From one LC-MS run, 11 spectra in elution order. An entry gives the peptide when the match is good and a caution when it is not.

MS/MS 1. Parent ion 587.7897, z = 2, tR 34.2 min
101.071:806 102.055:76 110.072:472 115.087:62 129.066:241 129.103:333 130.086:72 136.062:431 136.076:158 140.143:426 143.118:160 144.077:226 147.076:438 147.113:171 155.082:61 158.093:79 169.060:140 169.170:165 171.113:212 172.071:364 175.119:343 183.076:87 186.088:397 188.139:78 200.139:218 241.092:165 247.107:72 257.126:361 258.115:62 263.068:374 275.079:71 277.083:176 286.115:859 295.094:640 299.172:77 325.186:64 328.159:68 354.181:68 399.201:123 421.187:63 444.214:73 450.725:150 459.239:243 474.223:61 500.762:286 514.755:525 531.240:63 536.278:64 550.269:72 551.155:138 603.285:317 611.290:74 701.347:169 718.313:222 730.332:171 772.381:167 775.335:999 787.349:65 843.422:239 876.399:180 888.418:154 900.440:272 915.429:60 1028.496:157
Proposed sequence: LGQGAHHAAGQAG
Probability: 99%
Chemical formula: C48H75N19O16
Calculated monoisotopic mass: 1173.5639 Da
Intensity explained: 35%
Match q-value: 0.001
Protein match: Suprabasin (SBSN, Q6UWP8)
Location: 512-524
Residues whose order the peaks leave open: G4-H6
Labelled peaks:
101.071	imm(Q)
110.072	imm(H)
129.066	y2-H2O+
143.118	a2+
147.076	y2+
171.113	b2+
257.126	y3-H2O+
299.172	b3+
328.159	int AAGQ
450.725	b10++
474.223	y6+
514.755	b11++
531.240	y12++
550.269	b12++
611.290	y7+
701.347	b7+
772.381	b8+
843.422	b9+
876.399	y10+
900.440	b10+
1028.496	b11+

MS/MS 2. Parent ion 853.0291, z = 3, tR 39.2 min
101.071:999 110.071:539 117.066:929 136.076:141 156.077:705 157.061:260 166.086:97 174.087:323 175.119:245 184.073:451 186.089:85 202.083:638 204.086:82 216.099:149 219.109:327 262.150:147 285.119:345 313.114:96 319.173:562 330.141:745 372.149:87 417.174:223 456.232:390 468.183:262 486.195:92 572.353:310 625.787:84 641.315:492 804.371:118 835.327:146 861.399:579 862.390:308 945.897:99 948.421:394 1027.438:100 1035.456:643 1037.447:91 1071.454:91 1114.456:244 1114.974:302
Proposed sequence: (cam)-SGQSSYGQHSSGSSQSSGYGQHGSR
Probability: 75%
Competing matches: something else [25%]
Labelled peaks:
101.071	imm(Q)
110.071	imm(H)
117.066	a1+
136.076	imm(Y)
174.087	a2+
175.119	y1+
184.073	b2-H2O+
186.089	int GQ
202.083	b2+
216.099	int QS
262.150	y2+
313.114	b3-NH3+
319.173	y3+
330.141	b3+
417.174	b4+
456.232	y4+
486.195	b5-H2O+
625.787	y12++
641.315	y6+
804.371	y7+
835.327	b8-NH3+
861.399	y8+
945.897	y19++
948.421	y9+
1027.438	y20++
1035.456	y10+
1114.456	y22++

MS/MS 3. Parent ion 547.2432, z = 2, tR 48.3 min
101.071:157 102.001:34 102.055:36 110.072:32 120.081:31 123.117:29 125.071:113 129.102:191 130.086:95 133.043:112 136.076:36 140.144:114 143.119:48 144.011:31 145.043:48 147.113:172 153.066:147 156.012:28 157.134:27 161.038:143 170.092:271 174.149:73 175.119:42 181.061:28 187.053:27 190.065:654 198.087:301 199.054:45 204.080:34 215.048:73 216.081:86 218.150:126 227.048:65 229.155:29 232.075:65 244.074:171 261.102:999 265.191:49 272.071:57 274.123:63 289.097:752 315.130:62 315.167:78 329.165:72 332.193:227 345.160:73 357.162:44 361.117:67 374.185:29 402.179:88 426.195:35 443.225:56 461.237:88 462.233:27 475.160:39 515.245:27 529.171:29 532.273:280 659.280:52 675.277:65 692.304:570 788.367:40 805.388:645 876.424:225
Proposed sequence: (cam)-C(cam)ALC(cam)AENAK
Probability: 70%
Competing matches: something else [30%]
Labelled peaks:
102.055	imm(E)
129.102	y1-H2O+
130.086	y1-NH3+
133.043	imm(C(cam))
147.113	y1+
190.065	a1+
204.080	int C(cam)A-CO
218.150	y2+
232.075	int C(cam)A
261.102	a2+
274.123	int LC(cam)
289.097	b2+
315.130	int AEN
315.167	y3-NH3+
332.193	y3+
345.160	int ALC(cam)
361.117	int C(cam)AE
374.185	a3+
402.179	b3+
443.225	y4-H2O+
461.237	y4+
475.160	int C(cam)AEN
515.245	y5-NH3+
532.273	y5+
675.277	y6-NH3+
692.304	y6+
788.367	y7-NH3+
805.388	y7+
876.424	y8+

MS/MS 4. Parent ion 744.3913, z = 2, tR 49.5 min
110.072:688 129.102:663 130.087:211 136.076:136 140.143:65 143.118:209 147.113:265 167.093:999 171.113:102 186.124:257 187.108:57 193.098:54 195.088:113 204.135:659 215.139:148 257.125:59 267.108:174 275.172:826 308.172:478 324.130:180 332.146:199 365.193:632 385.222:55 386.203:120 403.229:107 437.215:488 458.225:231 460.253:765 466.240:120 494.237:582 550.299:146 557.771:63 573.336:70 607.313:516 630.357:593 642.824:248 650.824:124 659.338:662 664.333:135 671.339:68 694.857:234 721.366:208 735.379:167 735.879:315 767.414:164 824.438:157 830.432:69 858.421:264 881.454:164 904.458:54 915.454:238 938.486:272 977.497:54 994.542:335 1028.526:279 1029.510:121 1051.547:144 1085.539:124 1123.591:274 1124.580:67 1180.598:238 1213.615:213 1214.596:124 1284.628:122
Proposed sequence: VAH(cam)EINHGIGQAGK
Probability: 35%
Competing matches: VAHEINH(cam)GIGQAGK [35%]; VAHE(cam)INHGIGQAGK [5%]; something else [25%]
Labelled peaks, taking the likeliest candidate:
110.072	imm(H)
129.102	y1-H2O+
130.087	y1-NH3+
143.118	a2+
147.113	y1+
167.093	int HG-CO
171.113	b2+
186.124	y2-H2O+
187.108	y2-NH3+
195.088	int HG
204.135	y2+
257.125	int GQA
275.172	y3+
308.172	int HGI
324.130	int H(cam)E
365.193	b3+
385.222	y4-H2O+
386.203	y4-NH3+
403.229	y4+
437.215	int H(cam)EI
458.225	b8++
460.253	y5+
466.240	a4+
494.237	b4+
573.336	y6+
607.313	b5+
630.357	y7+
642.824	b12++
650.824	y12-NH3++
659.338	y12++
671.339	b13++
694.857	y13++
721.366	b6+
735.379	prec-H2O++
735.879	prec-NH3++
767.414	y8+
830.432	a7+
858.421	b7+
881.454	y9+
915.454	b8+
994.542	y10+
1028.526	b9+
1085.539	b10+
1123.591	y11+
1213.615	b11+
1284.628	b12+

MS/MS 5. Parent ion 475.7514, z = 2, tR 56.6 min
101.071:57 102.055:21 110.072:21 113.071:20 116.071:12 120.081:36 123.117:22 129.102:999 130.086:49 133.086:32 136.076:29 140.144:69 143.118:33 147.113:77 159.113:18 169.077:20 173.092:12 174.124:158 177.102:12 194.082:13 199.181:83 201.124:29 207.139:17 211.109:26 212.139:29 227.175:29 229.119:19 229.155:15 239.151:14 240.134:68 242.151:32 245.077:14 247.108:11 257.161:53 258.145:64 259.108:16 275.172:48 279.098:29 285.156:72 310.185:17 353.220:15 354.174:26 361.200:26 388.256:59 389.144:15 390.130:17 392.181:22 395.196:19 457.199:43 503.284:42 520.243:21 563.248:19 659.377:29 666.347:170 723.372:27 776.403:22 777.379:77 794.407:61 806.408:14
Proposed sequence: no reliable match

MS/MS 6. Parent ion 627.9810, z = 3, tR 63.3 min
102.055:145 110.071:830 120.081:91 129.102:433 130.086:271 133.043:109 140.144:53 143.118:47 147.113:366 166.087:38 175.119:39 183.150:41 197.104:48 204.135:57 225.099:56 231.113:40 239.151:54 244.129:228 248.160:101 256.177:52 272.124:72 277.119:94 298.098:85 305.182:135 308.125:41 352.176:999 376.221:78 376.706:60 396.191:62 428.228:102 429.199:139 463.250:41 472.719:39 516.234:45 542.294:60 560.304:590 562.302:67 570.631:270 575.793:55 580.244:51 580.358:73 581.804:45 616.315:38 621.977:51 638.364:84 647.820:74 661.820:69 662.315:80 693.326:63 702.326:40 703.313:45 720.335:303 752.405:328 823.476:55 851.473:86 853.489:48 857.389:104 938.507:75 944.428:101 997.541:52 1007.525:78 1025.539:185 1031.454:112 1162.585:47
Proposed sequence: (cam)-DVRPINVSSHC(cam)PSAGTK
Probability: 70%
Competing matches: something else [30%]
Labelled peaks:
110.071	imm(H)
129.102	y1-H2O+
130.086	y1-NH3+
133.043	imm(C(cam))
147.113	y1+
197.104	int SH-CO
225.099	int SH
244.129	a2+
248.160	y2+
256.177	int VR
272.124	b2+
298.098	int HC(cam)
305.182	y3+
376.221	y4+
376.706	b6++
428.228	b3+
429.199	y8++
463.250	y5+
472.719	y9++
516.234	y10++
542.294	y6-H2O+
560.304	y6+
570.631	y16+++
581.804	b10++
621.977	prec-H2O+++
638.364	b5+
661.820	b11++
702.326	y7-H2O+
703.313	y7-NH3+
720.335	y7+
752.405	b6+
823.476	a7+
851.473	b7+
857.389	y8+
938.507	b8+
944.428	y9+
997.541	a9+
1007.525	b9-H2O+
1025.539	b9+
1031.454	y10+
1162.585	b10+

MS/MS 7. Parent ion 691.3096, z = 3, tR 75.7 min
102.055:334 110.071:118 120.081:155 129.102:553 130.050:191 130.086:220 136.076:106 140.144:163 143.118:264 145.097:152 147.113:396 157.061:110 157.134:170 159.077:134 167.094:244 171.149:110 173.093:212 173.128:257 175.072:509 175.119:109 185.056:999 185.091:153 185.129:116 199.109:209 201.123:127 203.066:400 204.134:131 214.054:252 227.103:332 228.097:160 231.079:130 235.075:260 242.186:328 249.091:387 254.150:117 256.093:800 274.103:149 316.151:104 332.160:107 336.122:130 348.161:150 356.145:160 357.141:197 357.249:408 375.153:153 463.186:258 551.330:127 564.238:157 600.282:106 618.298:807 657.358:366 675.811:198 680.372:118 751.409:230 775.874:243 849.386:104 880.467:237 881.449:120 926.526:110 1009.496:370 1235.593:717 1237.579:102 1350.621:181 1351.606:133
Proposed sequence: DSATM(ox)SLDPEEEAEH(cam)PIK
Probability: 90%
Chemical formula: C85H134N22O36S
Calculated monoisotopic mass: 2070.9052 Da
Intensity explained: 75%
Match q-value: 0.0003
Protein match: Protein-glutamine gamma-glutamyltransferase E (TGM3, Q08188)
Location: 537-554
Residues whose order the peaks leave open: D1-S2, S6-L7, P9-E10, P16-I17
Labelled peaks:
102.055	imm(E)
110.071	imm(H)
129.102	y1-H2O+
130.086	y1-NH3+
145.097	int AT-CO
147.113	y1+
159.077	int SA
173.093	int AT
173.128	int SL-CO
175.072	a2+
185.056	b2-H2O+
199.109	int PE-CO
201.123	int SL
203.066	b2+
227.103	int PE
231.079	int TM(ox)-H2O
235.075	int M(ox)S
242.186	y2-H2O+
249.091	int TM(ox)
256.093	b3-H2O+
274.103	b3+
316.151	int SLD
336.122	int TM(ox)S
348.161	int M(ox)SL
356.145	int PEE
357.141	b4-H2O+
357.249	y3+
375.153	b4+
463.186	int M(ox)SLD
551.330	y4+
618.298	y10++
675.811	y11++
680.372	y5+
751.409	y6+
775.874	y13++
849.386	y14++
1009.496	y8+
1235.593	y10+
1350.621	y11+

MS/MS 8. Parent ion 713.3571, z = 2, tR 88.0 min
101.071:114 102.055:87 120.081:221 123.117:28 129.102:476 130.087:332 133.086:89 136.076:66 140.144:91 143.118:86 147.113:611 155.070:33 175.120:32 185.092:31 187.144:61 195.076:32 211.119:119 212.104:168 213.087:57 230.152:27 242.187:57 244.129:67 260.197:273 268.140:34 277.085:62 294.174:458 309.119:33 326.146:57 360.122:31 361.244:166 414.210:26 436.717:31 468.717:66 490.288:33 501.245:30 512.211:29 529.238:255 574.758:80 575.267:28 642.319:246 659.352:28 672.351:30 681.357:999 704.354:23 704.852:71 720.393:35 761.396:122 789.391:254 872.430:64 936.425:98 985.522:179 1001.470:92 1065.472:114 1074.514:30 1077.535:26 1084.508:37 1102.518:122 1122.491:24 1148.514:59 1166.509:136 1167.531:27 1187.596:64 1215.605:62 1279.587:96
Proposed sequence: (cam)-AREDIFM(ox)ETLK
Probability: 50%
Competing matches: ARE(cam)DIFM(ox)ETLK [15%]; something else [35%]
Labelled peaks, taking the likeliest candidate:
101.071	a1+
102.055	imm(E)
120.081	imm(F)
129.102	y1-H2O+
130.087	y1-NH3+
147.113	y1+
242.187	y2-H2O+
260.197	y2+
268.140	b2-NH3+
277.085	int M(ox)E
361.244	y3+
414.210	b3+
468.717	b7++
490.288	y4+
501.245	a4+
512.211	b4-NH3+
529.238	b4+
574.758	b9-H2O++
642.319	b5+
681.357	prec-CH4SO++
704.354	prec-H2O++
704.852	prec-NH3++
720.393	y6-CH4SO+
761.396	a6+
789.391	b6+
872.430	b7-CH4SO+
936.425	b7+
1001.470	b8-CH4SO+
1065.472	b8+
1102.518	b9-CH4SO+
1148.514	b9-H2O+
1166.509	b9+
1215.605	b10-CH4SO+
1279.587	b10+

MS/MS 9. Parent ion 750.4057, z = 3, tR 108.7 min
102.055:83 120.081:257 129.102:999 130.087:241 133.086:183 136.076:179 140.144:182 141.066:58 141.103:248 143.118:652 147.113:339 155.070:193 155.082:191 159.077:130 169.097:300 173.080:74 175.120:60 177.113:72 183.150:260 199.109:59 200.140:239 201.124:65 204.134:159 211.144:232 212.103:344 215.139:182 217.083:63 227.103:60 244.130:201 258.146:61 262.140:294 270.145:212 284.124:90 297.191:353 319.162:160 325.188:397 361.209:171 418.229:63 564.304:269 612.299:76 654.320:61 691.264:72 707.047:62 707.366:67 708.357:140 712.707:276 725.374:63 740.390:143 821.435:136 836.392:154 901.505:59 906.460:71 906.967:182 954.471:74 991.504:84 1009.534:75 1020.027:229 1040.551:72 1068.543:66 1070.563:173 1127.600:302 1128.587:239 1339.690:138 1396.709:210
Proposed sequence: IPGGLSEAKPATPEIQE(cam)IVDK
Probability: 55%
Competing matches: IPGGLSEAKPATPEIQEIVD(cam)K [5%]; IPGGLSEAKPATPE(cam)IQEIVDK [5%]; something else [35%]
Labelled peaks, taking the likeliest candidate:
102.055	imm(E)
129.102	y1-H2O+
130.087	y1-NH3+
147.113	y1+
183.150	a2+
211.144	b2+
212.103	int PGG
244.130	y2-H2O+
258.146	int GLS
262.140	y2+
270.145	int PAT
297.191	a4+
325.188	b4+
361.209	y3+
564.304	y9++
707.366	b8-H2O+
712.707	y20+++
725.374	b8+
901.505	y7+
906.460	y16++
1020.027	y19++
1068.543	y20++
1127.600	y9+
1396.709	y12+

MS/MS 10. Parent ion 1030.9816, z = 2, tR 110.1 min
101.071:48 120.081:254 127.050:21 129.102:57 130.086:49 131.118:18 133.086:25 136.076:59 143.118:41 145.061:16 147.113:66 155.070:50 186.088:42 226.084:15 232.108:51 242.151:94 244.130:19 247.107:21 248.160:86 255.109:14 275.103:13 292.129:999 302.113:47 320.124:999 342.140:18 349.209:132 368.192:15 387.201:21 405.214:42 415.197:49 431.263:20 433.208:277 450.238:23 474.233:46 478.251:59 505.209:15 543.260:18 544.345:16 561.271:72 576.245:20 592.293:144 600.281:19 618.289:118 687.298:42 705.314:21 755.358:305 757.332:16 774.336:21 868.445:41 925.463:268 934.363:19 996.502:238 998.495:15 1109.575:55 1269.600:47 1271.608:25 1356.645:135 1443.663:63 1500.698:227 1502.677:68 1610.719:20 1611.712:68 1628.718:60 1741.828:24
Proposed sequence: (cam)-DFLQGSSC(cam)IAGIYNETTK
Probability: 50%
Competing matches: D(cam)FLQGSSC(cam)IAGIYNETTK [15%]; something else [35%]
Labelled peaks, taking the likeliest candidate:
101.071	imm(Q)
120.081	imm(F)
129.102	y1-H2O+
130.086	y1-NH3+
136.076	imm(Y)
145.061	a1+
147.113	y1+
186.088	int QG
242.151	int LQ
248.160	y2+
292.129	a2+
302.113	b2-H2O+
320.124	b2+
349.209	y3+
405.214	a3+
415.197	b3-H2O+
433.208	b3+
478.251	y4+
543.260	b4-H2O+
561.271	b4+
592.293	y5+
600.281	b5-H2O+
618.289	b5+
705.314	b6+
755.358	y6+
774.336	b7-H2O+
868.445	y7+
925.463	y8+
934.363	b8-H2O+
996.502	y9+
1109.575	y10+
1269.600	y11+
1356.645	y12+
1443.663	y13+
1500.698	y14+
1741.828	y16+

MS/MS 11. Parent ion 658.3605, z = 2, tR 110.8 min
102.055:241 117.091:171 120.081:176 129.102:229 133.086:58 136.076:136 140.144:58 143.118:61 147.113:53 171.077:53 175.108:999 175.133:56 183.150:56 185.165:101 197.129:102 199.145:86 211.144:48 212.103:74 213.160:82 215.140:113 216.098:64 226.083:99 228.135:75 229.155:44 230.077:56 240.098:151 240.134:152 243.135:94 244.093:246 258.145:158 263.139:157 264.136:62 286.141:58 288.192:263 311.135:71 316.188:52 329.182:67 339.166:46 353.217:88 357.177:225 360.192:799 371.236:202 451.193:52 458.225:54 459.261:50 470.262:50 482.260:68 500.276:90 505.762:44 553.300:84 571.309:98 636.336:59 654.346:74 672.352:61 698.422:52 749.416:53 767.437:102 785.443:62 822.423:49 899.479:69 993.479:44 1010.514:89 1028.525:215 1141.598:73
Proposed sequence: not identified

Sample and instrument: Species: Homo sapiens. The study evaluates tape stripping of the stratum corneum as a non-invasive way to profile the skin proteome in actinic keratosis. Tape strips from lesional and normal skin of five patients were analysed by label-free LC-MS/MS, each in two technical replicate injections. Protein cleavage by trypsin. MS instrument: Q Exactive | fragmentation: HCD.